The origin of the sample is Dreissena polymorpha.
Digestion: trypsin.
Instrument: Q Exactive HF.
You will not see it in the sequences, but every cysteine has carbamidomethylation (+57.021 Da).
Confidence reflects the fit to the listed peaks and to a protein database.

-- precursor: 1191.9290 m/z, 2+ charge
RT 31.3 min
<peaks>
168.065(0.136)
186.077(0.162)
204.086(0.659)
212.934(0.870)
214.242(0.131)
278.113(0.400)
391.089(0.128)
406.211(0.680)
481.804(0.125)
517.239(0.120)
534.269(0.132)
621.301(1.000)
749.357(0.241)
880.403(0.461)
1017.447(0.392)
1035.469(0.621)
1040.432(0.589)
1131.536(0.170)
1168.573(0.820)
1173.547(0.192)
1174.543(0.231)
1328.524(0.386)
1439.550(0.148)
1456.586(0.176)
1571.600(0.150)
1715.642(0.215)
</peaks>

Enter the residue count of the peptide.
19 residues in total.

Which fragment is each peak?
- 406.211: y3
- 534.269: y4
- 621.301: y5
- 749.357: y6
- 880.403: y7
- 1040.432: y8
- 1328.524: y10
- 1456.586: y11
- 1571.600: y12
- 1715.642: y14
- 278.113: b2
- 517.239: y4-NH3
- 1439.550: y11-NH3
- 391.089: internal CDD

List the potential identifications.
1. YNCDDGSDQCQCMQSQCVK	very high

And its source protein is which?
Alpha-macroglobulin receptor-binding domain-containing protein (DPMN_092859, A0A9D4L2A4), residues 421 to 439.